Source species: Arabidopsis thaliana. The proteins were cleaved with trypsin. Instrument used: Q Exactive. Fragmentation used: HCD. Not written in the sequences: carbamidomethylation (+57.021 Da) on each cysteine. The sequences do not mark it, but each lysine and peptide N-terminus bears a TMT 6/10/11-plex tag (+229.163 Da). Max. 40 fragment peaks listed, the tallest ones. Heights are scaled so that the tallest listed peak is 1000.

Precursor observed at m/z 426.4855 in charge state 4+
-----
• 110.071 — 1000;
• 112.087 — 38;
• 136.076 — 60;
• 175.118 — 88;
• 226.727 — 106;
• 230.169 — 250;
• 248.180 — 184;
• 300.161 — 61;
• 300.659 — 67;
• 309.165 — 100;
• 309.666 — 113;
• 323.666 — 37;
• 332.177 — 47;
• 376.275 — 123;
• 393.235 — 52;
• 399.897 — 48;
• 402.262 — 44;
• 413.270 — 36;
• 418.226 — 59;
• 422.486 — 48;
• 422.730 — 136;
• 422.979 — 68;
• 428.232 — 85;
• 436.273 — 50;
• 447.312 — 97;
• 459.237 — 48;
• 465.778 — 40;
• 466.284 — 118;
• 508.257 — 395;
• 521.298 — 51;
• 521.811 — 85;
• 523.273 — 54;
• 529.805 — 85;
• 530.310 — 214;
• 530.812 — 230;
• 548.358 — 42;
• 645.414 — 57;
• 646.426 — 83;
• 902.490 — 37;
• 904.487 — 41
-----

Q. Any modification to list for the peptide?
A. None to report.

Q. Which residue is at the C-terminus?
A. Lysine (K)

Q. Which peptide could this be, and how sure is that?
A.
1) YDHQERPTAK: 99%

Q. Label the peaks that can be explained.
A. 110.071 -> imm H | 508.257 -> b2+ | 230.169 -> tag ion | 376.275 -> y1+ | 447.312 -> y2+ | 529.805 -> y7++ | 136.076 -> imm Y | 645.414 -> y4+ | 393.235 -> b1+ | 521.298 -> y7-NH3++ | 548.358 -> y3+ | 465.778 -> y6++ | 112.087 -> imm R-NH3

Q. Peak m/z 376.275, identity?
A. Peak at m/z 376.275, assigned y1+: the last residue (K), charge 1+.

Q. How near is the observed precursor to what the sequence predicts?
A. From the calculated m/z, 426.4874, an error of -4.4 ppm follows.

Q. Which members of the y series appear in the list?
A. y1, y2, y3, y4, y6 and y7.